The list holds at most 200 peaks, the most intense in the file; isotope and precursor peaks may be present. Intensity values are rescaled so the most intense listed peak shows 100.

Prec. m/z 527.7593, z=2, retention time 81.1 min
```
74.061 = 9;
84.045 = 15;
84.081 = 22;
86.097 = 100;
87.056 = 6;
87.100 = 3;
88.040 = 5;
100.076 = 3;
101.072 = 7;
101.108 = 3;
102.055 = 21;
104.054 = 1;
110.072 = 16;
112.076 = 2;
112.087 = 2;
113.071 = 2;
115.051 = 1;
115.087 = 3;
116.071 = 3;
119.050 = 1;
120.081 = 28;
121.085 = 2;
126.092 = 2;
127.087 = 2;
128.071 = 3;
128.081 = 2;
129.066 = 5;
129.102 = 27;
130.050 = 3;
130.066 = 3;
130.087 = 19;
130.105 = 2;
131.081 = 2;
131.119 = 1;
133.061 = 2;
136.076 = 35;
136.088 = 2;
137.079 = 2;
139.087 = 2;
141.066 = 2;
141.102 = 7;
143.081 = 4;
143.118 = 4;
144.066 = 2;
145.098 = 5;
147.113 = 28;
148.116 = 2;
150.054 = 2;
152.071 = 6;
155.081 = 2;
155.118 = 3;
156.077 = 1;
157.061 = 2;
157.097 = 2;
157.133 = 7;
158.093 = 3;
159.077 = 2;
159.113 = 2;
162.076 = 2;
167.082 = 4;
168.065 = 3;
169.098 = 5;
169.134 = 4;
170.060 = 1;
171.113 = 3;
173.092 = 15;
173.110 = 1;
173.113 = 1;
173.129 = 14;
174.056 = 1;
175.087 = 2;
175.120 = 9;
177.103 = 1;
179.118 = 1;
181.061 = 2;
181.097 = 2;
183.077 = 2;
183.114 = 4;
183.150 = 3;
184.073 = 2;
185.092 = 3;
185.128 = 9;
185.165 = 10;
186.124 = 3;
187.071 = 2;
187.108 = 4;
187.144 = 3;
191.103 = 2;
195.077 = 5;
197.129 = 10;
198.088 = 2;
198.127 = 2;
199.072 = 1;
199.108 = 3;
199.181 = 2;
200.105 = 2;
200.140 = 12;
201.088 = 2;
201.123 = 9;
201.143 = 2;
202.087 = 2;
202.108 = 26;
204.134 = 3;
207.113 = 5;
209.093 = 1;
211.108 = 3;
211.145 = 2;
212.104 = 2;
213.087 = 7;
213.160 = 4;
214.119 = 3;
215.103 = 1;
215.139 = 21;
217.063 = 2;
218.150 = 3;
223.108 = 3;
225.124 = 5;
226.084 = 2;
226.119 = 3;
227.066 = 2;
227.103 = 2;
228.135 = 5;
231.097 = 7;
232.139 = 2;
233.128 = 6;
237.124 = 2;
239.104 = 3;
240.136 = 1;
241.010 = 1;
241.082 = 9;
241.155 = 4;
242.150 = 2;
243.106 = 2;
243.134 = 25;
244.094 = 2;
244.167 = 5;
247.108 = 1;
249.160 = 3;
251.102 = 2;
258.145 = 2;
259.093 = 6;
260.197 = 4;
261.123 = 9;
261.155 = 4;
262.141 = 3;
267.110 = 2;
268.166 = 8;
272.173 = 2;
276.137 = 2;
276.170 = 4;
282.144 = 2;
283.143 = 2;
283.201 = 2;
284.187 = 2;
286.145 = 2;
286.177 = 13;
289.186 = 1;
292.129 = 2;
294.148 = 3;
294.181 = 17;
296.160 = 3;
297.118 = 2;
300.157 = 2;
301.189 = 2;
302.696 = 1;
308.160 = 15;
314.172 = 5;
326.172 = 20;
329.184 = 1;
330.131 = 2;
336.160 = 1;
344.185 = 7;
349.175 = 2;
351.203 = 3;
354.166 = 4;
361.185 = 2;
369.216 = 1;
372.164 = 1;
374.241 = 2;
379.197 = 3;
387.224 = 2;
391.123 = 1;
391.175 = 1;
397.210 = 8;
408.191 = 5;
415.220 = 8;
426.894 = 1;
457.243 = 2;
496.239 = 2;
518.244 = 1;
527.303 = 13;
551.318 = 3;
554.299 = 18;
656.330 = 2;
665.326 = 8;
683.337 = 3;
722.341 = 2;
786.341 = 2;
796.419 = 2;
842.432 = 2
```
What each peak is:
84.045  Imm-E-H2O
84.081  Imm-K-NH3
86.097  Imm-L/I
87.100  Imm-L/I M+1
101.108  Imm-K
102.055  a1
120.081  Imm-F
121.085  Imm-F M+1
129.102  y1-H2O
130.087  y1-NH3
136.076  Imm-Y
137.079  Imm-Y M+1
147.113  y1
148.116  y1 M+1
231.097  a2
241.082  b2-H2O
259.093  b2
276.170  y2-H2O
294.181  y2
344.185  a3
354.166  b3-H2O
408.191  int. PYF
457.243  y3
554.299  y4
665.326  y5-H2O
683.337  y5
796.419  y6
Putative IDs: {"EEIEPYFK": "confident, 98%"}
PTMs: none | Molecular formula: C50H71N9O16 | Monoisotopic mass: 1053.5019 Da | Mass error: +2.1 ppm | Share of listed intensity explained: 37% | Source protein: Proteasome component Ecm29 N-terminal domain-containing protein (ecps-1, Q18983) | Residues: 1087-1094 | Taxon: Caenorhabditis elegans | Precursor neutral mass: 1053.504 Da | Stretches of unproven order: none

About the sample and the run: The study's record names Caenorhabditis elegans and Homo sapiens. Digestion enzyme: trypsin. Which instrument and fragmentation? Q Exactive HF and HCD.